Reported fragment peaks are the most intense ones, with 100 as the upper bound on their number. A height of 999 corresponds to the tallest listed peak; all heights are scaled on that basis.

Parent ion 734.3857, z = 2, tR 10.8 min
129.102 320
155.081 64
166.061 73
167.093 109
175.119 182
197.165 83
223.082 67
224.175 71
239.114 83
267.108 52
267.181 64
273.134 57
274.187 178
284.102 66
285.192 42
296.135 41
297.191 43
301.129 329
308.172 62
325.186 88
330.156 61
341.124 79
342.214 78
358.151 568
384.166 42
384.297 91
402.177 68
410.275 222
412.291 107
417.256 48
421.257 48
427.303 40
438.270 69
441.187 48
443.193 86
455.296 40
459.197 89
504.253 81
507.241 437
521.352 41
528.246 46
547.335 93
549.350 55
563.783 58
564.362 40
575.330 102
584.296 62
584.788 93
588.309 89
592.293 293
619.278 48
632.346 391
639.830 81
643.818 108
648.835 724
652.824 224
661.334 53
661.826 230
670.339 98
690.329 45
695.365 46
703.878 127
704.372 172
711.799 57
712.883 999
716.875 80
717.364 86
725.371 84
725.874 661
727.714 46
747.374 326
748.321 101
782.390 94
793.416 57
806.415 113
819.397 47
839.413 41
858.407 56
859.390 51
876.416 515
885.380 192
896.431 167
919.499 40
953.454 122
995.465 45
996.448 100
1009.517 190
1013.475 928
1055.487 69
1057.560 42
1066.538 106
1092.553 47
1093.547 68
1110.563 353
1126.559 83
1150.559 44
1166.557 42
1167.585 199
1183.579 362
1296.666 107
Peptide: [+43.0058]-KLGIHEDSQNRK
P(correct): 99%
Formula: C60H102N22O21; Precursor error: -1.5 ppm; Bonds covered: 9 of 11; Species: Homo sapiens
Fragment annotation: 1013.475 y8, 648.835 y11²⁺, 725.874 p-NH3²⁺, 876.416 y7, 507.241 y8²⁺, 632.346 y5, 1183.579 y10, 747.374 y6, 129.102 y1-H2O, 592.293 y10²⁺, 652.824 b11-NH3²⁺, 704.372 b6-NH3, 1296.666 y11, 575.330 b5-NH3, 996.448 y8-NH3, 325.186 b3-NH3, 239.114 int HE-CO, 1126.559 y9, 639.830 y11-H2O²⁺, 342.214 b3, 438.270 b4-NH3, 267.181 b2-H2O, 308.172 int GIH, 563.783 y9²⁺, 858.407 y7-H2O, 661.334 b11²⁺, 267.108 int HE, 859.390 y7-NH3, 421.257 int LGIH, 417.256 y3, 819.397 b7-NH3, 995.465 y8-H2O, 1166.557 y10-NH3, 285.192 b2, 427.303 a4, 455.296 b4

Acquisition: The biological material was derived from Homo sapiens. Experimental condition: clinical group: histologically normal; time: adult; material: natural killer cells; extract: basic reversed-phase peptide fractionation; method: basic reversed-phase fractionation, LTQ Orbitrap Elite; fraction: 17. Peptides were fragmented with HCD.